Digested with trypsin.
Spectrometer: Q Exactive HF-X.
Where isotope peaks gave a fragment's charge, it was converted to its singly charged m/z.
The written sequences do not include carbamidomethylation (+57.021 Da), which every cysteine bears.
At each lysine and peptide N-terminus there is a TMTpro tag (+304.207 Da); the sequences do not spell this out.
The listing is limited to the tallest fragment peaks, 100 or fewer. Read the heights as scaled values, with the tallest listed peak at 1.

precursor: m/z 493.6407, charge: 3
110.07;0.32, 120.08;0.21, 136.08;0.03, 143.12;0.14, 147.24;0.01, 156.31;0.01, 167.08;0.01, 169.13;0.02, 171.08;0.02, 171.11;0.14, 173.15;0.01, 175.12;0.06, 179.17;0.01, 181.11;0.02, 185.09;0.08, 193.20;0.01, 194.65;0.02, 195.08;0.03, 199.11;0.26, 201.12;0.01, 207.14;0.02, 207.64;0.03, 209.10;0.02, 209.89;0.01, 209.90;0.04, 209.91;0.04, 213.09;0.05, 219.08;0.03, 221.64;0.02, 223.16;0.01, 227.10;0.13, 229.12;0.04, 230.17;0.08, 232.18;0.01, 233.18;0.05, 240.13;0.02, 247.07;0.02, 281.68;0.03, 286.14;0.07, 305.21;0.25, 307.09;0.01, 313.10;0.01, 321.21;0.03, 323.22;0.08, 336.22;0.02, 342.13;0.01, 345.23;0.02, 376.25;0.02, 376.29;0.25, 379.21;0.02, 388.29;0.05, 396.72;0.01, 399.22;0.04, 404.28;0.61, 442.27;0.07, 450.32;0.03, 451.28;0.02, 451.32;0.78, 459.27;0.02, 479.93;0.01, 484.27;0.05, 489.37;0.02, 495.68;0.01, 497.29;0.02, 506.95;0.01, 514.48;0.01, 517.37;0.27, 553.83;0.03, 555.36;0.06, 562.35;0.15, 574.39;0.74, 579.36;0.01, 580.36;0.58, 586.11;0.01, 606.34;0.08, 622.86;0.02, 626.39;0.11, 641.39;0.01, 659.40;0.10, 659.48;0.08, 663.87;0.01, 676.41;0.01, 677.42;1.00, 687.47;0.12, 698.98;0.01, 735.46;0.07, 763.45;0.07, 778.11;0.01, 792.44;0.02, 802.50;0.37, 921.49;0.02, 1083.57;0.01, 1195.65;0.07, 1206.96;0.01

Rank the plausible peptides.
VLGLDPEK (confidence 99%)

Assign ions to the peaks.
451.32 y1 | 580.36 y2 | 677.42 y3 | 792.44 y4 | 396.72 y4++ | 404.28 b1 | 517.37 b2 | 574.39 b3 | 687.47 b4 | 802.50 b5 | 562.35 y2-H2O | 281.68 y2-H2O++ | 659.40 y3-H2O | 376.29 a1 | 489.37 a2 | 659.48 a4 | 143.12 int(LG-CO) | 171.11 int(LG) | 185.09 int(DP-CO) | 199.11 int(PE-CO) | 201.12 int(LD-CO) | 213.09 int(DP) | 227.10 int(PE) | 229.12 int(LD) | 286.14 int(GLD) | 342.13 int(DPE) | 399.22 int(LGLD) | 305.21 whole tag